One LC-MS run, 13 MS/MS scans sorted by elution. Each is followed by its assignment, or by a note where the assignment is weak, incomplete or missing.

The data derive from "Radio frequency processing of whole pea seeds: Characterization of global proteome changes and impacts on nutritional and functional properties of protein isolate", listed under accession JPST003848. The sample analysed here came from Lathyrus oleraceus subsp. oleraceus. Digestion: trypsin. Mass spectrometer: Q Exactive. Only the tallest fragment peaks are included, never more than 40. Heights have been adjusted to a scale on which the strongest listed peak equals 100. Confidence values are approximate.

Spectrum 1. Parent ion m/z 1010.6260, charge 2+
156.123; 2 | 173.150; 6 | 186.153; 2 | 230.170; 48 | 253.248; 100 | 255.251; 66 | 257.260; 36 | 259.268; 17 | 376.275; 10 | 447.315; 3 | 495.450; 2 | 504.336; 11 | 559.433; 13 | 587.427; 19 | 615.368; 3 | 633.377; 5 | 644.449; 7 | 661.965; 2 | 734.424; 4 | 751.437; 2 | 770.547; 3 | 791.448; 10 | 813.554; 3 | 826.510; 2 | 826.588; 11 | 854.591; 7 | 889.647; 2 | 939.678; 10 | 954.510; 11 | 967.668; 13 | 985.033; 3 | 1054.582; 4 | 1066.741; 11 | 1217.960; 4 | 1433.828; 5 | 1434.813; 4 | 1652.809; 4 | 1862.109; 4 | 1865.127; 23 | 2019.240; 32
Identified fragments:
| m/z | ion |
|---|---|
| 376.28 | y1 +K[TMT6plex] |
| 447.32 | y2 +A |
| 504.34 | y3 +G |
| 633.38 | y4 +E |
| 734.42 | y5 +T |
| 791.45 | y6 +G |
| 954.51 | y7 +Y |
| 1433.83 | y12 |
| 587.43 | b1 +[TMT6plex]-K[TMT6plex] |
| 644.45 | b2 +G |
| 854.59 | b4 +PL |
| 967.67 | b5 +I |
| 1066.74 | b6 +V |
| 615.37 | y4-H2O |
| 559.43 | a1 |
| 826.59 | a4 |
| 939.68 | a5 |
| 230.17 | intact tag |
Ranking: {"[TMT6plex]-K[TMT6plex]GPLIVYGTEGAK[TMT6plex]": "99%"}
Error: +1.9 ppm | Bonds covered: 11 of 12 | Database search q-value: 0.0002 | Source protein: 60S ribosomal protein L4 (KIW84_061902, A0A9D4W4E5) | Species: Pisum sativum

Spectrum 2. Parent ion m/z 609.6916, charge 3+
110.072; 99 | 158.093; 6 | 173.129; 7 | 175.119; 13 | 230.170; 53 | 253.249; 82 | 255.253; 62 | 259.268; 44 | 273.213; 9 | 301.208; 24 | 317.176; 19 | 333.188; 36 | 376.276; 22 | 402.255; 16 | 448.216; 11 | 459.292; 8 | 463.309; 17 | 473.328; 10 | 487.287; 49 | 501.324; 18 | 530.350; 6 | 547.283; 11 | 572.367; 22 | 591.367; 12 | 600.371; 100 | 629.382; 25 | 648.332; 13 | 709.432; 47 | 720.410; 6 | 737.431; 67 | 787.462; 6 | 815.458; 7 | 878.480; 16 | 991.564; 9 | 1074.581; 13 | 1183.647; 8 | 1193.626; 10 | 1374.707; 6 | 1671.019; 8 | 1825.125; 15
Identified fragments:
| m/z | ion |
|---|---|
| 376.28 | y1 +K[TMT6plex] |
| 463.31 | y2 +S |
| 591.37 | y3 +Q |
| 720.41 | y4 +E |
| 878.48 | y6 +GT |
| 991.56 | y7 +L |
| 301.21 | b1 +[TMT6plex]-A |
| 487.29 | b2 +W |
| 600.37 | b3 +L |
| 737.43 | b4 +H |
| 273.21 | a1 |
| 459.29 | a2 |
| 709.43 | a4 |
| 110.07 | imm. H |
| 230.17 | intact tag |
Ranking: {"[TMT6plex]-AWLHVLGTEQSK[TMT6plex]": "99%"}
Error: +4.0 ppm | Bonds covered: 10 of 11 | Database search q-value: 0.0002 | Source protein: Prolyl endopeptidase (KIW84_066336, A0A9D5ABH3) | Species: Pisum sativum

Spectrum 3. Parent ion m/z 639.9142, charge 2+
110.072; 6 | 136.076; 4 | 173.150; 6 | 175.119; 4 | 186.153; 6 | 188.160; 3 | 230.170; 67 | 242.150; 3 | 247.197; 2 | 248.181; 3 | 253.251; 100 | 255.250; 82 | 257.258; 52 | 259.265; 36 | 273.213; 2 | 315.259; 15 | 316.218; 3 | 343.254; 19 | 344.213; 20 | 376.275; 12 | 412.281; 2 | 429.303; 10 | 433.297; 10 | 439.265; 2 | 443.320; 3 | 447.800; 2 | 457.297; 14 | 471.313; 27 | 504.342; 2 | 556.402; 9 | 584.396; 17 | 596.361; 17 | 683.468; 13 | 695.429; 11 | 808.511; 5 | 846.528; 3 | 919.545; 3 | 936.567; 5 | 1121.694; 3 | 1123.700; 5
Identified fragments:
| m/z | ion |
|---|---|
| 376.28 | y1 +K[TMT6plex] |
| 433.30 | y2 +G |
| 596.36 | y3 +Y |
| 695.43 | y4 +V |
| 808.51 | y5 +I |
| 936.57 | y6 +Q |
| 343.25 | b1 +[TMT6plex]-L |
| 471.31 | b2 +Q |
| 584.40 | b3 +I |
| 683.47 | b4 +V |
| 846.53 | b5 +Y |
| 919.55 | y6-NH3 |
| 315.26 | a1 |
| 443.32 | a2 |
| 556.40 | a3 |
| 136.08 | imm. Y |
| 230.17 | intact tag |
Ranking: {"[TMT6plex]-LQIVYGK[TMT6plex]": "99%"}
Error: +2.0 ppm | Bonds covered: 6 of 6 | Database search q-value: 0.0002 | Source protein: Chalcone isomerase domain-containing protein (KIW84_032202, A0A9D4XV48) | Species: Pisum sativum

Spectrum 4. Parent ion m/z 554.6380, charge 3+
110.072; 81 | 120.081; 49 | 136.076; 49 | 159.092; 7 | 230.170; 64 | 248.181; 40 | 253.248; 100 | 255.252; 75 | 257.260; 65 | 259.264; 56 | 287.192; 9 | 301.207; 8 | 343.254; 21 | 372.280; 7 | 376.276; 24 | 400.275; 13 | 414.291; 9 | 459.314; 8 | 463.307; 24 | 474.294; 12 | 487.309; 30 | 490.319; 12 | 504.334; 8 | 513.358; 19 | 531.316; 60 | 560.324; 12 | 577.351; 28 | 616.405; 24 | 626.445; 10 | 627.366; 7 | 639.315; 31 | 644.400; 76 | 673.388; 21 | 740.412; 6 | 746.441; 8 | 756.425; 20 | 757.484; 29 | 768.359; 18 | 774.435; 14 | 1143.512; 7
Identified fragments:
| m/z | ion |
|---|---|
| 376.28 | y1 +K[+229.1629] |
| 490.32 | y3 +GG |
| 639.32 | y4 +C[+45.9877] |
| 768.36 | y5 +E |
| 343.25 | b1 +[+229.1629]-I |
| 474.29 | b2 +M |
| 531.32 | b3 +G |
| 644.40 | b4 +I |
| 757.48 | b5 +I |
| 616.41 | a4 |
| 110.07 | imm. H |
| 230.17 | intact tag |
Ranking: {"[+229.1629]-IMGIIHEC[+45.9877]GGK[+229.1629]": "90%"}
Source protein: COP9 signalosome complex subunit 2 (KIW84_032817, A0A9D4XYK0) | Species: Pisum sativum

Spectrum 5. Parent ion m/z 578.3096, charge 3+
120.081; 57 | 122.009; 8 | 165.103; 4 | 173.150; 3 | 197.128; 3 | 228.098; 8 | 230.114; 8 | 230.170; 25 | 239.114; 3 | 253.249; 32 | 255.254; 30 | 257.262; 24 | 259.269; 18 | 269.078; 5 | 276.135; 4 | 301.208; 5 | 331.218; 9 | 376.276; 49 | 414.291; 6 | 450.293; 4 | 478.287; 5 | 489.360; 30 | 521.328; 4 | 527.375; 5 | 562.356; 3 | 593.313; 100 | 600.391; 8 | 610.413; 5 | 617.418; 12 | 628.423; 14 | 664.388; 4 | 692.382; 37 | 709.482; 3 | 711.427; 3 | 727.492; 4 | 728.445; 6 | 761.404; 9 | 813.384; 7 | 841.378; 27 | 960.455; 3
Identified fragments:
| m/z | ion |
|---|---|
| 376.28 | y1 +K[+229.1629] |
| 489.36 | y2 +L |
| 617.42 | y3 +Q |
| 331.22 | b1 +[+229.1629]-T |
| 478.29 | b2 +F |
| 593.31 | b3 +D |
| 692.38 | b4 +V |
| 841.38 | b5 +C[+45.9877] |
| 600.39 | y3-NH3 |
| 728.45 | y4-NH3 |
| 450.29 | a2 |
| 664.39 | a4 |
| 813.38 | a5 |
| 276.14 | internal-FQ |
| 120.08 | imm. F |
| 230.17 | intact tag |
Ranking: {"[+229.1629]-TFDVC[+45.9877]FQQLK[+229.1629]": "90%"}
Source protein: Triosephosphate isomerase, chloroplastic (KIW84_031555, A0A9D5B0R7) | Species: Pisum sativum

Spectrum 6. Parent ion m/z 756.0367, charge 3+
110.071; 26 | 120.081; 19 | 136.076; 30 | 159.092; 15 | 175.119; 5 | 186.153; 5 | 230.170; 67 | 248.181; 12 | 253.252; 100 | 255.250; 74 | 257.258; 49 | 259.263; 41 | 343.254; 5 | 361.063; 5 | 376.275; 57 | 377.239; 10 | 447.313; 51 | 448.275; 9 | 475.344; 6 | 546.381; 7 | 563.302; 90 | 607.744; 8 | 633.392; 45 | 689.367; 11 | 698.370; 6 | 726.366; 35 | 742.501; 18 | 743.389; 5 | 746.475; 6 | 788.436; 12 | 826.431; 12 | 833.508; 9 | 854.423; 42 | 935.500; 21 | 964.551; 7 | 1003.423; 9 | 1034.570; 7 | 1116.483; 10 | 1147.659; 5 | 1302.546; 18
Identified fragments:
| m/z | ion |
|---|---|
| 376.28 | y1 +K[+229.1629] |
| 447.31 | y2 +A |
| 633.39 | y3 +W |
| 746.48 | y4 +L |
| 833.51 | y5 +S |
| 964.55 | y6 +M |
| 377.24 | b1 +[+229.1629]-F |
| 448.28 | b2 +A |
| 563.30 | b3 +D |
| 726.37 | b4 +Y |
| 854.42 | b5 +Q |
| 1003.42 | b6 +C[+45.9877] |
| 1302.55 | b9 +NNA |
| 698.37 | a4 |
| 826.43 | a5 |
| 120.08 | imm. F |
| 136.08 | imm. Y |
| 159.09 | imm. W |
| 230.17 | intact tag |
Ranking: {"[+229.1629]-FADYQC[+45.9877]NNAMSLWAK[+229.1629]": "90%"}
Source protein: arginine--tRNA ligase (KIW84_030766, A0A9D5AWN3) | Species: Pisum sativum

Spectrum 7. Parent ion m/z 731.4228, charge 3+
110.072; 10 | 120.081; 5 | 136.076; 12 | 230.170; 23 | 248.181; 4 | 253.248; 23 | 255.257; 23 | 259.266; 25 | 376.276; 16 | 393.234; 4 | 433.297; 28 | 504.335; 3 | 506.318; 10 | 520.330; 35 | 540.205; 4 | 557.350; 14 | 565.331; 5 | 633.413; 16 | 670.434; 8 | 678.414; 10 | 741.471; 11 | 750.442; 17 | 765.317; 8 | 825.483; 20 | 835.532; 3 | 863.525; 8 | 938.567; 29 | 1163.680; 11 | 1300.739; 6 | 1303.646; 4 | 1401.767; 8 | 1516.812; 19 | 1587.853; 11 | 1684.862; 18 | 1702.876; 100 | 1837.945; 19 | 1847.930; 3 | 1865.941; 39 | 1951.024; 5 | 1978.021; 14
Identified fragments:
| m/z | ion |
|---|---|
| 376.28 | y1 +K[TMT6plex] |
| 504.34 | y2 +Q |
| 393.23 | b1 +[TMT6plex]-Y |
| 506.32 | b2 +L |
| 750.44 | b4 +PF |
| 863.53 | b5 +I |
| 835.53 | a5 |
| 120.08 | imm. F |
| 136.08 | imm. Y |
| 230.17 | intact tag |
Ranking: {"[TMT6plex]-YLPFILNQIDNQQK[TMT6plex]": "90%"}
Error: +2.7 ppm | Bonds covered: 6 of 13 | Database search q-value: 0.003 | Source protein: Cullin-associated NEDD8-dissociated protein 1 (KIW84_040019, A0A9D4X8W1) | Species: Pisum sativum

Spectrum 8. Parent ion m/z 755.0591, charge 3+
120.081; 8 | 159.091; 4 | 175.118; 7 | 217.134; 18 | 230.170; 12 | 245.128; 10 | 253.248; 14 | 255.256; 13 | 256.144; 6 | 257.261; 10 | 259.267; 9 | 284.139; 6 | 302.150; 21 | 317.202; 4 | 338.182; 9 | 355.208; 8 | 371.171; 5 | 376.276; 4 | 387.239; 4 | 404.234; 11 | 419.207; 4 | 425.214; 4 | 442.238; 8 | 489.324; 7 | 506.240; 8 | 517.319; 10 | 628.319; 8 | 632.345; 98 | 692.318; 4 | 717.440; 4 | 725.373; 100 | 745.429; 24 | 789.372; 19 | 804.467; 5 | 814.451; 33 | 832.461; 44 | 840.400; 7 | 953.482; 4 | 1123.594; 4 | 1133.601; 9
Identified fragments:
| m/z | ion |
|---|---|
| 175.12 | y1 +R |
| 419.21 | y3 +PM[Oxidation] |
| 506.24 | y4 +S |
| 692.32 | y5 +W |
| 789.37 | y6 +P |
| 317.20 | b1 +[TMT6plex]-S |
| 404.23 | b2 +S |
| 517.32 | b3 +I |
| 632.35 | b4 +D |
| 745.43 | b5 +I |
| 832.46 | b6 +S |
| 1133.60 | b9 +PFG |
| 355.21 | y3-CH4SO |
| 442.24 | y4-CH4SO |
| 628.32 | y5-CH4SO |
| 725.37 | y6-CH4SO |
| 840.40 | y7-CH4SO |
| 953.48 | y8-CH4SO |
| 1123.59 | y10-CH4SO |
| 814.45 | b6-H2O |
| 489.32 | a3 |
| 804.47 | a6 |
| 217.13 | internal-PF-CO |
| 245.13 | internal-PF |
| 256.14 | internal-PW-CO |
| 284.14 | internal-PW |
| 302.15 | internal-PFG |
| 371.17 | internal-PWS |
| 120.08 | imm. F |
| 159.09 | imm. W |
| 230.17 | intact tag |
Ranking: {"[TMT6plex]-SSIDISPFGLLDPWSPM[Oxidation]R": "99%"}
Error: -0.1 ppm | Bonds covered: 12 of 17 | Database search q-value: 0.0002

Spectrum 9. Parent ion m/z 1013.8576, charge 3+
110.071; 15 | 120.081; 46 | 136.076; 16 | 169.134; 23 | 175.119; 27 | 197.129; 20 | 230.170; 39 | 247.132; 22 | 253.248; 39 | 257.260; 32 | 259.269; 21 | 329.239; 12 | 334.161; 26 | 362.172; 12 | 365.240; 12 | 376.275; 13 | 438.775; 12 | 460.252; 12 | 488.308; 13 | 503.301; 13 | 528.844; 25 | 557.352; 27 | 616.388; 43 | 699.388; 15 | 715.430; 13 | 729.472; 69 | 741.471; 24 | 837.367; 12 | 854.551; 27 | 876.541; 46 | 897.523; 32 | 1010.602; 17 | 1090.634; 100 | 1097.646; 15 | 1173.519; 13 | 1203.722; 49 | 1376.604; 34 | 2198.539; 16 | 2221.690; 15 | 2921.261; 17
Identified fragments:
| m/z | ion |
|---|---|
| 175.12 | y1 +R |
| 837.37 | y8 |
| 1376.60 | y13 |
| 329.24 | b1 +[TMT6plex]-V |
| 503.30 | b3 +SS |
| 616.39 | b4 +I |
| 729.47 | b5 +I |
| 876.54 | b6 +F |
| 1090.63 | b8 +VD |
| 1203.72 | b9 +L |
| 169.13 | internal-PV-CO |
| 197.13 | internal-PV |
| 362.17 | internal-FVD |
| 120.08 | imm. F |
| 136.08 | imm. Y |
| 230.17 | intact tag |
Ranking: {"[TMT6plex]-VSSIIFVDLPVYTGFTYATTNSGSDR": "90%"}
Error: +2.3 ppm | Bonds covered: 10 of 25 | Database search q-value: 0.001 | Source protein: Serine carboxypeptidase-like 12 (KIW84_030905, A0A9D4XQZ2) | Species: Pisum sativum

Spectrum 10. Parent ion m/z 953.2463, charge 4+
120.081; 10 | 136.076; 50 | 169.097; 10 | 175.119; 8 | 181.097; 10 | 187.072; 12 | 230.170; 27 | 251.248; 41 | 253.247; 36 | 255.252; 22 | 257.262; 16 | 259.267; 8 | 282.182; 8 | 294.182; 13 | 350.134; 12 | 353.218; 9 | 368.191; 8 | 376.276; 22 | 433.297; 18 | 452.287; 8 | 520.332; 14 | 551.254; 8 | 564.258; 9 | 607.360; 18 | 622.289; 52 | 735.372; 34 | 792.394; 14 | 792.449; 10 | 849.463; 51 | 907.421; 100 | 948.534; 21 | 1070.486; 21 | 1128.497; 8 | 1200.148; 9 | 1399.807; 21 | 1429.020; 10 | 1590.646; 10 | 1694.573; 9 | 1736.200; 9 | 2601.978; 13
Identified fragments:
| m/z | ion |
|---|---|
| 376.28 | y1 +K[+229.1629] |
| 433.30 | y2 +G |
| 520.33 | y3 +S |
| 607.36 | y4 +S |
| 792.45 | y6 +GQ |
| 849.46 | y7 +G |
| 948.53 | y8 +V |
| 1399.81 | y13 |
| 551.25 | b3 +[+229.1629]-AC[+45.9877]T |
| 622.29 | b4 +A |
| 735.37 | b5 +L |
| 792.39 | b6 +G |
| 907.42 | b7 +D |
| 1070.49 | b8 +Y |
| 169.10 | internal-PA |
| 187.07 | internal-GE |
| 282.18 | internal-ALP |
| 350.13 | internal-YGE |
| 353.22 | internal-PAIA |
| 452.29 | internal-PAIAV |
| 136.08 | imm. Y |
| 230.17 | intact tag |
Ranking: {"[+229.1629]-AC[+45.9877]TALGDYGEASALPTLWDSLPAIAVVGGQSSGK[+229.1629]": "90%"}
Source protein: Dynamin-related protein 5A (KIW84_070718, A0A9D4ZTY5) | Species: Pisum sativum

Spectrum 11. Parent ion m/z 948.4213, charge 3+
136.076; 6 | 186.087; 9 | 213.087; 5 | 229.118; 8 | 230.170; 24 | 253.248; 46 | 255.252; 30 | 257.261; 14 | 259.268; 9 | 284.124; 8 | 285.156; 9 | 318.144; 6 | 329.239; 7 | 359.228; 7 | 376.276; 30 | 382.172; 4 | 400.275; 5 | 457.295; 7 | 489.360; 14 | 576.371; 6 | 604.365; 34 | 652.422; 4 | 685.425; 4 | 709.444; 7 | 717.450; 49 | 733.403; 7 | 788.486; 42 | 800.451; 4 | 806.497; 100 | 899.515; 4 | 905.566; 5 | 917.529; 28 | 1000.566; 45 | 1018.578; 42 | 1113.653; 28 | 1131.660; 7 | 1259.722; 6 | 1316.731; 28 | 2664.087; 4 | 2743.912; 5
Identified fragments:
| m/z | ion |
|---|---|
| 376.28 | y1 +K[+229.1629] |
| 733.40 | y5 |
| 685.43 | b4 |
| 800.45 | b5 +D |
| 899.52 | b6 +V |
| 136.08 | imm. Y |
| 230.17 | intact tag |
Ranking: {"[+229.1629]-WGIVDVNDC[+45.9877]C[+45.9877]SC[+45.9877]ATYLADNGK[+229.1629]": "75%"}

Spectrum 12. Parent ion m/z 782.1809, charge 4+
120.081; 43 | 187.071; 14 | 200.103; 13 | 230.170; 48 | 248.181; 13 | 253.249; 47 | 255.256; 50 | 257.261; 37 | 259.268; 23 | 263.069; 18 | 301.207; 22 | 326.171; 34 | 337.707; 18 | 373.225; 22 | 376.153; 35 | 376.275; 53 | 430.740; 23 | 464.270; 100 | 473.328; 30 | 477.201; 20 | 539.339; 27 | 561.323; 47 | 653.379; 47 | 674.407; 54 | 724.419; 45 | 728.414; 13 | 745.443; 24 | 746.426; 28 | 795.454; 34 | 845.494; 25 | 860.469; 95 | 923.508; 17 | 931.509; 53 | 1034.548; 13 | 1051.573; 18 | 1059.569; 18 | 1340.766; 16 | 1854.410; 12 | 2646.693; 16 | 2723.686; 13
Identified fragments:
| m/z | ion |
|---|---|
| 376.28 | y1 +K[TMT6plex] |
| 539.34 | y2 +Y |
| 653.38 | y3 +N |
| 724.42 | y4 +A |
| 795.45 | y5 +A |
| 923.51 | y6 +Q |
| 1051.57 | y7 +Q |
| 301.21 | b1 +[TMT6plex]-A |
| 464.27 | b2 +Y |
| 561.32 | b3 +P |
| 674.41 | b4 +L |
| 745.44 | b5 +A |
| 860.47 | b6 +D |
| 931.51 | b7 +A |
| 1059.57 | b8 +Q |
| 1034.55 | y7-NH3 |
| 187.07 | internal-AD |
| 200.10 | internal-AQ |
| 263.07 | internal-M[Oxidation]D |
| 376.15 | internal-IM[Oxidation]D |
| 477.20 | internal-TIM[Oxidation]D |
| 230.17 | intact tag |
Ranking: {"[TMT6plex]-AYPLADAQLTITIM[Oxidation]DLVQQAANYK[TMT6plex]": "99%"}
Error: +1.9 ppm | Bonds covered: 15 of 23 | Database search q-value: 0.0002

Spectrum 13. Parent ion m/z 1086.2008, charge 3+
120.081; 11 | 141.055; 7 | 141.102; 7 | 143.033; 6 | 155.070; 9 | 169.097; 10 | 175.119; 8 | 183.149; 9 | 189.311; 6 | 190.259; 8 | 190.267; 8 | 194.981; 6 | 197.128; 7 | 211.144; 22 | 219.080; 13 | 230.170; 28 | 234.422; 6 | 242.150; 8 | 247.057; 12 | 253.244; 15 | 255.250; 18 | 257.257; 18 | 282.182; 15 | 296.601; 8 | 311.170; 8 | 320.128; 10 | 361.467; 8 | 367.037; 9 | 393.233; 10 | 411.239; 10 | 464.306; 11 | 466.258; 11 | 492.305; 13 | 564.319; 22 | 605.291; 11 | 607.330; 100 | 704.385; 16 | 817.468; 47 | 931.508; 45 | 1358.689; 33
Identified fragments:
| m/z | ion |
|---|---|
| 175.12 | y1 +R |
| 605.29 | y5 |
| 1358.69 | y12 |
| 393.23 | b1 +[+229.1629]-Y |
| 492.31 | b2 +V |
| 607.33 | b3 +D |
| 704.39 | b4 +P |
| 817.47 | b5 +L |
| 931.51 | b6 +N |
| 464.31 | a2 |
| 141.10 | internal-PA-CO |
| 169.10 | internal-PA |
| 183.15 | internal-PL-CO |
| 211.14 | internal-PL |
| 219.08 | internal-AM[+15.9949] |
| 247.06 | internal-C[+45.9877]P |
| 282.18 | internal-PLA |
| 320.13 | internal-TAM[+15.9949] |
| 120.08 | imm. F |
| 230.17 | intact tag |
Ranking: {"[+229.1629]-YVDPLNITAM[+15.9949]AC[+45.9877]PAFPLC[+45.9877]PLAITEAER": "90%"}